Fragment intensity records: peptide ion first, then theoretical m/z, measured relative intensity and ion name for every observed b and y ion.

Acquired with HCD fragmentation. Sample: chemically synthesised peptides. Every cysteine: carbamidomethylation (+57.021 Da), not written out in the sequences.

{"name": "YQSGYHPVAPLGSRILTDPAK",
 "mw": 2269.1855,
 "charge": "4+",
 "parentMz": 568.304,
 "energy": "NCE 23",
 "x": [147.113, 218.150, 292.129, 315.203, 368.656, 379.161, 417.182, 423.250, 466.717, 502.235, 512.303, 557.990, 580.646, 612.344, 631.351, 634.372, 652.671, 660.362, 669.891, 703.048, 719.425, 736.305, 767.951, 978.502, 1003.463],
 "int": [2, 1, 23, 21, 1, 1, 1, 1, 1, 1, 8, 2, 1, 1, 6, 3, 9, 100, 4, 9, 1, 3, 7, 1, 1],
 "ion": ["y1", "y2", "b2", "y3", "b6^2", "b3", "b7^2", "y12^3", "b8^2", "b9^2", "y15^3", "y16^3", "b16^3", "y17^3", "y18^3", "y12^2", "b18^3", "y19^3", "y13^2", "y20^3", "y14^2", "b6", "y15^2", "b18^2", "b9"]}

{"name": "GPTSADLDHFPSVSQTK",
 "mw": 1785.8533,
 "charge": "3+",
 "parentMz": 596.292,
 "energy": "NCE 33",
 "x": [147.113, 155.081, 248.160, 256.129, 373.706, 376.219, 447.701, 463.251, 515.769, 562.320, 573.283, 629.825, 649.352, 687.338, 722.857, 746.404, 766.373, 816.897, 893.473, 1030.532],
 "int": [30, 46, 17, 15, 17, 4, 7, 19, 8, 5, 4, 9, 12, 20, 23, 100, 43, 48, 20, 8],
 "ion": ["y1", "b2", "y2", "b3", "y7^2", "y3", "b9^2", "y4", "y9^2", "y5", "y10^2", "y11^2", "y6", "y12^2", "y13^2", "y7", "y14^2", "y15^2", "y8", "y9"]}

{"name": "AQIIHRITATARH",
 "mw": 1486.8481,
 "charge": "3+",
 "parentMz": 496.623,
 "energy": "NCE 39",
 "x": [156.077, 200.103, 242.635, 278.154, 312.178, 313.187, 328.677, 360.219, 383.215, 426.271, 463.270, 467.285, 484.263, 531.799, 555.300, 563.330, 588.341, 588.846, 644.883, 656.347, 708.913, 719.431, 769.432, 925.533, 933.563, 1004.600, 1105.648],
 "int": [34, 100, 1, 3, 2, 10, 1, 3, 4, 1, 68, 6, 7, 42, 8, 1, 52, 27, 41, 12, 3, 1, 12, 1, 1, 1, 1],
 "ion": ["y1", "b2", "y4^2", "y5^2", "y2", "b3", "y6^2", "b6^2", "y3", "b4", "y8^2", "b8^2", "y4", "y9^2", "y5", "b5", "y10^2", "b11^2", "y11^2", "y6", "y12^2", "b6", "y7", "y8", "b8", "b9", "b10"]}